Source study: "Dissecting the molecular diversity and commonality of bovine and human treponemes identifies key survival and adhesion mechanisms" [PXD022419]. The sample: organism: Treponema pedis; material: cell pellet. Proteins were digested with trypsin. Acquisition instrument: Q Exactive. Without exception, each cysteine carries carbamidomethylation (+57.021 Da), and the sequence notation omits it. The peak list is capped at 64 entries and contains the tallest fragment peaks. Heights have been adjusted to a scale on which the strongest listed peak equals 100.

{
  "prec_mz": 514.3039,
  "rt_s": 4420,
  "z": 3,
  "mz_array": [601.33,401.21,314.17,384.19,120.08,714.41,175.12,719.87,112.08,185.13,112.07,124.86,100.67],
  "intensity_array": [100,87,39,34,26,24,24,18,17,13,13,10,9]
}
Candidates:
- LAELLSSLLSIPER: highly likely
PTMs: none | Theoretical neutral mass: 1539.8872 Da | Error: +1.7 ppm | Matched intensity: 78% | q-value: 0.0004 | Precursor neutral mass: 1539.890 Da | Residues the ladder does not order: L1-A2, L4-S7, S10-I11, P12-E13
Peak assignments: y1+ +R (175.12) | y3+ +PE (401.21) | y5+ +SI (601.33) | b2+ +LA (185.13) | b3+ +E (314.17) | b7+ (714.41) | y3-NH3+ (384.19)